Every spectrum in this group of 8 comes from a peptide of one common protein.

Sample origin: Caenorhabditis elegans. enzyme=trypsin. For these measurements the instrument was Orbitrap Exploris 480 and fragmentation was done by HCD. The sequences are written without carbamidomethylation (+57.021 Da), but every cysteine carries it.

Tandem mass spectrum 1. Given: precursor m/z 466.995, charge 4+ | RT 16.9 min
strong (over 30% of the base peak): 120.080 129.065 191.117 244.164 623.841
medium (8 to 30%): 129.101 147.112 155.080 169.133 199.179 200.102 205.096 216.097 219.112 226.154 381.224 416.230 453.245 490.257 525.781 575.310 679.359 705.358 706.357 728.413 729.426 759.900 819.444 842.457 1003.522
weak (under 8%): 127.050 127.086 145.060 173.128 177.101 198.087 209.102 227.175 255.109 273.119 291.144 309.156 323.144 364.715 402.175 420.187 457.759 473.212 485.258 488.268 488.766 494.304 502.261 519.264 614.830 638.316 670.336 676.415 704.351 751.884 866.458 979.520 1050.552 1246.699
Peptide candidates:
#1 GAAFGSQPVAHNPHLHPK - confident
Explained peaks: 120.080: imm(F); 127.050: internal-GS-H2O; 129.065: b2; 129.101: y1-H2O; 145.060: internal-GS; 147.112: y1; 177.101: internal-FG-CO; 191.117: y3++; 198.087: internal-SQ-H2O; 200.102: b3; 205.096: internal-FG; 209.102: internal-AH; 216.097: internal-SQ; 219.112: internal-AF; 226.154: y2-H2O; 244.164: y2; 255.109: internal-GSQ-H2O; 273.119: internal-GSQ; 323.144: internal-AHN; 364.715: y6++; 381.224: y3; 416.230: y11+++; 420.187: internal-FGSQ; 473.212: b6-H2O; 485.258: internal-PHLH; 490.257: y8++; 494.304: y4; 519.264: internal-PVAHN; 525.781: y9++; 575.310: y10++; 623.841: y11++; 679.359: y12-NH3++; 728.413: y6; 759.900: y14++; 842.457: y7; 979.520: y8; 1050.552: y9

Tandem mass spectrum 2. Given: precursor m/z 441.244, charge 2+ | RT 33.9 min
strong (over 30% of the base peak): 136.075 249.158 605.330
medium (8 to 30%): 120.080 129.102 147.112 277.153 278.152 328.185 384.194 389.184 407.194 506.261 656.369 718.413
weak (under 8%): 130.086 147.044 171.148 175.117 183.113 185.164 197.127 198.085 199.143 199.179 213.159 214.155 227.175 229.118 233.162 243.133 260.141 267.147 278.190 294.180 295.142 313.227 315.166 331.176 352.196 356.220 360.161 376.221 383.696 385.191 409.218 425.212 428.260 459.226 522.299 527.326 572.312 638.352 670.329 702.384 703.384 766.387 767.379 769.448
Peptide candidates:
#1 YLVVEMK - confident
Explained peaks: 129.102: y1-H2O; 130.086: y1-NH3; 136.075: imm(Y); 147.112: y1; 171.148: internal-VV-CO; 185.164: internal-LV-CO; 199.143: internal-VV; 213.159: internal-LV; 229.118: internal-VE; 249.158: a2; 260.141: y2-H2O; 277.153: b2; 278.152: y2; 328.185: internal-VVE; 376.221: b3; 389.184: y3-H2O; 407.194: y3; 459.226: internal-VVEM; 506.261: y4; 605.330: y5; 718.413: y6

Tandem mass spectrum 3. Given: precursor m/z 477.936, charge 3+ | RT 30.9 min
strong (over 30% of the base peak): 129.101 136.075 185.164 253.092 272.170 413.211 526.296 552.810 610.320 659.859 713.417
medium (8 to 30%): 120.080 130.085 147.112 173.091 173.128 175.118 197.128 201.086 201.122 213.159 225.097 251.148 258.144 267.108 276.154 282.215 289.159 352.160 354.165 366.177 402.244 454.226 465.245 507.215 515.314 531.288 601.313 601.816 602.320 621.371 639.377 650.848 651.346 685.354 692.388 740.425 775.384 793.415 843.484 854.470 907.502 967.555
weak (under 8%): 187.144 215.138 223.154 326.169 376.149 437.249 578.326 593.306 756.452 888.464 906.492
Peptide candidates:
#1 IVDHLNTLLHEK - confident
Explained peaks: 129.101: y1-H2O; 130.085: y1-NH3; 147.112: y1; 185.164: a2; 187.144: internal-TL-CO; 197.128: internal-TL-H2O; 213.159: b2; 215.138: internal-TL; 223.154: internal-HL-CO; 225.097: internal-DH-CO; 251.148: internal-HL; 253.092: internal-DH; 258.144: y2-H2O; 267.108: internal-HE; 276.154: y2; 352.160: internal-VDH; 366.177: internal-DHL; 413.211: y3; 437.249: a4; 465.245: b4; 526.296: y4; 552.810: y9++; 578.326: b5; 601.313: y10-H2O++; 601.816: y10-NH3++; 610.320: y10++; 621.371: y5-H2O; 639.377: y5; 650.848: y11-H2O++; 651.346: y11-NH3++; 659.859: y11++; 740.425: y6; 793.415: b7; 854.470: y7; 906.492: b8; 907.502: b8 isotope; 967.555: y8

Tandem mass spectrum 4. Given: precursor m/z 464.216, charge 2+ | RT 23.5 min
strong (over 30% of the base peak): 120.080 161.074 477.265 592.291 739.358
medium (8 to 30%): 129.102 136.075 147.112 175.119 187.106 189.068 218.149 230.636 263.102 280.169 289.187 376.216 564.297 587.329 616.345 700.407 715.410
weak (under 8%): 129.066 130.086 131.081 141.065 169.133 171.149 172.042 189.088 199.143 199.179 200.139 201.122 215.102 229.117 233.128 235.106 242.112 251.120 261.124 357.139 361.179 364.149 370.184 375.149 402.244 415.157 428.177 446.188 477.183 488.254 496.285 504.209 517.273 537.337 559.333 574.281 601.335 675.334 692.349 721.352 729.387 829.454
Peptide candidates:
#1 GMFDTSAAK - confident
Explained peaks: 120.080: imm(F); 129.102: y1-H2O; 130.086: y1-NH3; 147.112: y1; 161.074: a2; 189.068: b2; 189.088: internal-TS; 200.139: y2-H2O; 201.122: y2-NH3; 218.149: y2; 235.106: internal-FD-CO; 263.102: internal-FD; 289.187: y3; 361.179: y7-H2O++; 364.149: internal-FDT; 370.184: y7++; 375.149: internal-DTSA; 376.216: y4; 477.265: y5; 574.281: y6-H2O; 592.291: y6; 721.352: y7-H2O; 739.358: y7

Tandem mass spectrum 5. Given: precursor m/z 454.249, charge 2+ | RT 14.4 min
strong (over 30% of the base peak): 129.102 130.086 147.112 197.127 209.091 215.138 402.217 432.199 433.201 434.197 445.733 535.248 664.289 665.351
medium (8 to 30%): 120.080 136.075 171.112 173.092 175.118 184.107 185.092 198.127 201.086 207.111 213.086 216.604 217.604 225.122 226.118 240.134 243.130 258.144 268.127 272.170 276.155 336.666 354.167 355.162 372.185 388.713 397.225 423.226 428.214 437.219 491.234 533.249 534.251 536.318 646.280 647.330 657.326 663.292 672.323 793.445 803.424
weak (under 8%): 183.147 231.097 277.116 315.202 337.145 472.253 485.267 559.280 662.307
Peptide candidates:
#1 NKELFEK - confident
Explained peaks: 120.080: imm(F); 129.102: y1-H2O; 130.086: y1-NH3; 147.112: y1; 226.118: b2-NH3; 258.144: y2-H2O; 276.155: y2; 355.162: b3-NH3; 372.185: b3; 388.713: y6-NH3++; 397.225: y6++; 423.226: y3; 445.733: precursor-NH3++; 485.267: b4; 536.318: y4; 647.330: y5-H2O; 665.351: y5; 793.445: y6

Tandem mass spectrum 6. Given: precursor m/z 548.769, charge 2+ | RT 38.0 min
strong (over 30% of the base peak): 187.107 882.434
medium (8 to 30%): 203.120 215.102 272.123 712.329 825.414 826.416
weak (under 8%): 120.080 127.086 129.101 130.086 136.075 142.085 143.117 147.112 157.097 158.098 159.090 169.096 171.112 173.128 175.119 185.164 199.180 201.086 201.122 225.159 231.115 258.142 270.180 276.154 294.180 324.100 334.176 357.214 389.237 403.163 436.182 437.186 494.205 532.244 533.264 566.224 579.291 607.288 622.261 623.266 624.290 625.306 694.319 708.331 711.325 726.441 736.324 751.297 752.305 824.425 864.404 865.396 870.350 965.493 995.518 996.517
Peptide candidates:
#1 DVGLYCLEK - confident
Explained peaks: 129.101: y1-H2O; 130.086: y1-NH3; 136.075: imm(Y); 143.117: internal-GL-CO; 147.112: y1; 157.097: internal-VG; 171.112: internal-GL; 187.107: a2; 215.102: b2; 258.142: y2-H2O; 270.180: internal-VGL; 272.123: b3; 276.154: y2; 324.100: internal-YC; 334.176: internal-GLY; 389.237: y3; 403.163: internal-CLE; 437.186: internal-LYC; 494.205: internal-GLYC; 532.244: y4-NH3; 566.224: internal-YCLE; 694.319: y5-H2O; 712.329: y5; 825.414: y6; 826.416: y6 isotope; 882.434: y7

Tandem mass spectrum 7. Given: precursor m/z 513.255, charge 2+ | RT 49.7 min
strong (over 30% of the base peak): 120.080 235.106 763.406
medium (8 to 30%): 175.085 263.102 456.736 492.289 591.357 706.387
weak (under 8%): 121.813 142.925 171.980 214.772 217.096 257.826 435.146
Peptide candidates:
#1 DFGDVFLGR - confident
Explained peaks: 120.080: imm(F); 235.106: a2; 263.102: b2; 435.146: b4; 492.289: y4; 591.357: y5; 706.387: y6; 763.406: y7

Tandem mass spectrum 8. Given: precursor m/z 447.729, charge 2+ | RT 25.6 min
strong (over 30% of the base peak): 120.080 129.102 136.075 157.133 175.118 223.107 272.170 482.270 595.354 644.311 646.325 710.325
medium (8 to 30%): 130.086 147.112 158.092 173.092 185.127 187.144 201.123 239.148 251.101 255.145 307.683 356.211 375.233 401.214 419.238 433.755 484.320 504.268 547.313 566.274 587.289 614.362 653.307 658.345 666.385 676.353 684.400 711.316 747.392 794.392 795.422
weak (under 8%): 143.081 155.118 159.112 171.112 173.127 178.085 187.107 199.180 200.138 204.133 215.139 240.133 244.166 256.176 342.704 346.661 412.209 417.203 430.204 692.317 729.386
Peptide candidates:
#1 ALGSM[Oxidation]FPR - confident
Explained peaks: 120.080: imm(F); 157.133: a2; 158.092: y1-NH3; 175.118: y1; 185.127: b2; 255.145: y2-NH3; 272.170: y2; 346.661: y6-H2O++; 412.209: y7++; 419.238: y3; 566.274: y4; 646.325: y6-CH4SO; 653.307: y5; 692.317: y6-H2O; 710.325: y6

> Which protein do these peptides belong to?
COP9 signalosome complex subunit 3 (csn-3, Q9N425).

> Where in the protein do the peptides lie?
NKELFEK (60-66), GMFDTSAAK (93-101), DVGLYCLEK (141-149), ALGSMFPR (163-170), DFGDVFLGR (228-236), GAAFGSQPVAHNPHLHPK (240-257), YLVVEMK (377-383), IVDHLNTLLHEK (456-467).

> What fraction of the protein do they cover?
79 of 501 residues covered (16%).